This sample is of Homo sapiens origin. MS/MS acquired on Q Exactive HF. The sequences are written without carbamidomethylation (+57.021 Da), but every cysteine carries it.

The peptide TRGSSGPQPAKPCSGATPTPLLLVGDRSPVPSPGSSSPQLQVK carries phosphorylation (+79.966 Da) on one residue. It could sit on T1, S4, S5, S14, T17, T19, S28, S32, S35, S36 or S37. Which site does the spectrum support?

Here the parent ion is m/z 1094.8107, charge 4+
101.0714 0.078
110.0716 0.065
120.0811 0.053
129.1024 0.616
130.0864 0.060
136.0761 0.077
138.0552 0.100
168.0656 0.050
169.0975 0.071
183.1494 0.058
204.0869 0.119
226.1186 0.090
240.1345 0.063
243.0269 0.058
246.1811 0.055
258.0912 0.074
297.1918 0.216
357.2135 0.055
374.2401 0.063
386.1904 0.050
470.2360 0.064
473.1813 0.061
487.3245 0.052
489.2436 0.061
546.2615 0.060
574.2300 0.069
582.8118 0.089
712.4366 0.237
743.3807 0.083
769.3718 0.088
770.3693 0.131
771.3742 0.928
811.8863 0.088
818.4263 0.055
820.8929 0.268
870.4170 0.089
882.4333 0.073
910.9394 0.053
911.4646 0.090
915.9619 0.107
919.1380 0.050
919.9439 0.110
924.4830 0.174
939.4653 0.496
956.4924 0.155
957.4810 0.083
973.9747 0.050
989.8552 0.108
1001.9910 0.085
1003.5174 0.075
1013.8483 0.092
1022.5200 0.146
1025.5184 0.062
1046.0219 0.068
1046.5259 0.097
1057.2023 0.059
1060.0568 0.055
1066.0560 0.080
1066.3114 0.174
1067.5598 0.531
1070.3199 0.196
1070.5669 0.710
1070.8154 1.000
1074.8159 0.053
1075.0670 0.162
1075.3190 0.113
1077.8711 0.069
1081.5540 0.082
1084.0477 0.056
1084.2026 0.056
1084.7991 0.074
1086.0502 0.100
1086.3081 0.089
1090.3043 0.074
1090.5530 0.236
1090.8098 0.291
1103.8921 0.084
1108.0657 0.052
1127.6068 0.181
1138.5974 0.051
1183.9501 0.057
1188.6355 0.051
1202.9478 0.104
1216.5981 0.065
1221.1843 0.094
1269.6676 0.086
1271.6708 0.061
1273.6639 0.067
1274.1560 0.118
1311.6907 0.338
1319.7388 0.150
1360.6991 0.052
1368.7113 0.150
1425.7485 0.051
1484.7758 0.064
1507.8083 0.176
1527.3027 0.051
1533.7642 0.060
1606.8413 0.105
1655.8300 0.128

The modification is on S28: TRGSSGPQPAKPCSGATPTPLLLVGDRS[+79.9663]PVPSPGSSSPQLQVK. The evidence from b30 3+ at 1022.5200 and y15 at 1507.8083 fits S28 and not S32. b30 3+ at 1022.5200, y11 at 1127.6068 and y15 at 1507.8083 can be explained by S28 but not by S35. The ion evidence from b30 3+ at 1022.5200, y11 at 1127.6068 and y15 at 1507.8083 matches a modified S28 and not a modification on S36.

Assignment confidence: 0.90
Fragment matches:
246.1811 y2 +VK
374.2401 y3 +Q
487.3245 y4 +L
712.4366 y6 +PQ
1127.6068 y11
1311.6907 y13 +PS
1507.8083 y15 +PV
915.9619 y17 2+ +RS[+79.9663]
1001.9910 y19 2+ +GD
1108.0657 y21 2+ +LV
1269.6676 y24 2+ +PLL
1368.7113 y26 2+ +PT
1103.8921 y32 3+
489.2436 b5
546.2615 b6 +G
771.3742 b8 +PQ
386.1904 b8 2+
939.4653 b10 +PA
470.2360 b10 2+
1067.5598 b11 +K
582.8118 b12 2+ +P
770.3693 b16 2+
820.8929 b17 2+ +T
919.9439 b19 2+ +PT
1081.5540 b22 2+ +PLL
1273.6639 b26 2+
1022.5200 b30 3+
129.1024 y1-H2O
130.0864 y1-NH3
357.2135 y3-NH3
956.4924 y9-NH3
924.4830 y18-H3PO4 2+
1319.7388 y26-H3PO4 2+
811.8863 b17-H2O 2+
910.9394 b19-H2O 2+
743.3807 a8
911.4646 a10
1070.3199 precursor-H3PO4 4+
1090.3043 precursor-H2O 4+
1090.5530 precursor-NH3 4+
169.0975 internal PA
226.1186 internal PQ
258.0912 internal PC
297.1918 internal PAK
473.1813 internal PCSGA
574.2300 internal PCSGAT
101.0714 Q immonium
957.4810 y9-NH3 13C
1070.5669 precursor-H3PO4 4+ 13C
1070.8154 precursor-H3PO4 4+ 13C2
1090.8098 precursor-NH3 4+ 13C
1274.1560 b26 2+ 13C